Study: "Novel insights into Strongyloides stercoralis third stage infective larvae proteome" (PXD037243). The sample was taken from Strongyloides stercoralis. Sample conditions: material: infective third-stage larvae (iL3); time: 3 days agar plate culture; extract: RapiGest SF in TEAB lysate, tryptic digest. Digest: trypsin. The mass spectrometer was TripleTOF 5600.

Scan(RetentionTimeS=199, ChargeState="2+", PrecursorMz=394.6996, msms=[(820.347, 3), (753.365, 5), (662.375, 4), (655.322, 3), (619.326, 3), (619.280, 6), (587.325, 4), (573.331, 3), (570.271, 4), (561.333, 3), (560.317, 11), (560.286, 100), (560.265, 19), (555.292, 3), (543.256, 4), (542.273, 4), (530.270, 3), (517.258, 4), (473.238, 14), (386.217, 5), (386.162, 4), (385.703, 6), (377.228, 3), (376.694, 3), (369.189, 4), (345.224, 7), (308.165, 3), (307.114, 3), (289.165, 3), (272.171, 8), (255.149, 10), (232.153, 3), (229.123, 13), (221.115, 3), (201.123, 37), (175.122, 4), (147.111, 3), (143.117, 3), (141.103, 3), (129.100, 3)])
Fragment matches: 175.122 = y1; 272.171 = y2; 386.217 = y3; 473.238 = y4; 560.286 = y5; 229.123 = b2; 255.149 = y2-NH3; 369.189 = y3-NH3; 542.273 = y5-H2O; 543.256 = y5-NH3; 201.123 = a2; 385.703 = prec-H2O 2+
Putative peptide: DLSSNPR 0.99
Modified residues: none | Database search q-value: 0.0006